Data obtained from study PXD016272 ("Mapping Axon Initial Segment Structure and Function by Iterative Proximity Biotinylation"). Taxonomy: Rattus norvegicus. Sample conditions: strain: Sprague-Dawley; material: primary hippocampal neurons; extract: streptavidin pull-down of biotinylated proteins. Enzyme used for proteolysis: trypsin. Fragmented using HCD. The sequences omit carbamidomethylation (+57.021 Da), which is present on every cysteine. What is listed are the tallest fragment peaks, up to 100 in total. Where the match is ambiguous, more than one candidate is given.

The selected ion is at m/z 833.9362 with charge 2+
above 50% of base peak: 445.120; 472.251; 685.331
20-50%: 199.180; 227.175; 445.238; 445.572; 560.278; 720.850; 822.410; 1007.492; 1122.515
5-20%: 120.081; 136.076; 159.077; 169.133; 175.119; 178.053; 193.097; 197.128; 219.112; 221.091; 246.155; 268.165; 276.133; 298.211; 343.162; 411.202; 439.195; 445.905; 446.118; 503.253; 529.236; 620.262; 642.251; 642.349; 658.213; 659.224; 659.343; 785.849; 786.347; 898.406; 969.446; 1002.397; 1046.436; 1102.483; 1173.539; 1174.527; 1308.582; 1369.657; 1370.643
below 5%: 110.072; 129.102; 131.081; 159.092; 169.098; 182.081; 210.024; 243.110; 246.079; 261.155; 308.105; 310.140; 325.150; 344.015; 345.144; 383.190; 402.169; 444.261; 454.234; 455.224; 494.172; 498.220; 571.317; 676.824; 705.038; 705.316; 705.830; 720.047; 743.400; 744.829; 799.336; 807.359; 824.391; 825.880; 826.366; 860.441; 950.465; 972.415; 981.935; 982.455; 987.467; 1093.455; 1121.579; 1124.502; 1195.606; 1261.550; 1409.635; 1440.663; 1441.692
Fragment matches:
- 261.16: y2
- 472.25: y4
- 571.32: y5
- 642.35: y6
- 743.40: y7
- 987.47: y9
- 1173.54: y11
- 1369.66: y13
- 685.33: y13^2
- 720.85: y14^2
- 227.18: b2
- 298.21: b3
- 1195.61: b12
- 129.10: y1-H2O
- 455.22: y4-NH3
- 676.82: y13-NH3^2
- 1007.49: b10-H2O
- 199.18: a2
- 268.17: int(APV)
- 383.19: int(PVAD)
- 498.22: int(PVADD)
ID: LIAPVADDETAVPNNK (confidence 99%)
Modifications: none
Cleavages seen: 9 of 15
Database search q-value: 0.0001
Protein's organism: Rattus norvegicus